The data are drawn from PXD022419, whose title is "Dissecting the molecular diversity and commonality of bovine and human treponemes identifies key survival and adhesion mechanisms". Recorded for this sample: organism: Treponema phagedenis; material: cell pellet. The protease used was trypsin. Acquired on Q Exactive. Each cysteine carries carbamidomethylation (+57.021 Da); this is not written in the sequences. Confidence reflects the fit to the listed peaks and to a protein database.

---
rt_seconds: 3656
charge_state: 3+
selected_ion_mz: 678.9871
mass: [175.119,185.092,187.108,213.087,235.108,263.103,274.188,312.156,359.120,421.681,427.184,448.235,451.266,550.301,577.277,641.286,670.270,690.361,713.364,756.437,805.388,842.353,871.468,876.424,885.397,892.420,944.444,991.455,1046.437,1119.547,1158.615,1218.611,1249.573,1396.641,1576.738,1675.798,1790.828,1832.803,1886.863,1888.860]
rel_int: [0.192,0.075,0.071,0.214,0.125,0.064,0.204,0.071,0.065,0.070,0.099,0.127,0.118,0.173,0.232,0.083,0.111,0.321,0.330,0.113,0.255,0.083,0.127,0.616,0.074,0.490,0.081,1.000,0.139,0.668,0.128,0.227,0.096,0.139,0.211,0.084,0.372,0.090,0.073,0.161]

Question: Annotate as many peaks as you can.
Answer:
175.119  y1 +R
274.188  y2 +V
550.301  y4 +FE
713.364  y5 +Y
876.424  y6 +Y
991.455  y7 +D
1119.547  y8 +K
1218.611  y9 +V
1576.738  y12 +DNE
1675.798  y13 +V
1790.828  y14 +D
944.444  y15 2+ +P
185.092  int. PD-CO
213.087  int. PD
312.156  int. PDV
359.120  int. DNE
427.184  int. PDVD
670.270  int. PDVDNE

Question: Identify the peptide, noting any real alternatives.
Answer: FPDVDNEVKDYYFEVR [99%]

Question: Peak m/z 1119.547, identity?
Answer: What appears at m/z 1119.547 is y8, namely the last 8 residues (KDYYFEVR), charge 1+.

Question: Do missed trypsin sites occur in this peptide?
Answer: 1: after K9.

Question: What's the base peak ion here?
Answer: m/z 991.455 = y7; the last 7 residues (DYYFEVR), charge 1+.

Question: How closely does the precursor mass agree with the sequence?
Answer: The error is +1.2 ppm relative to the theoretical m/z of 678.9863.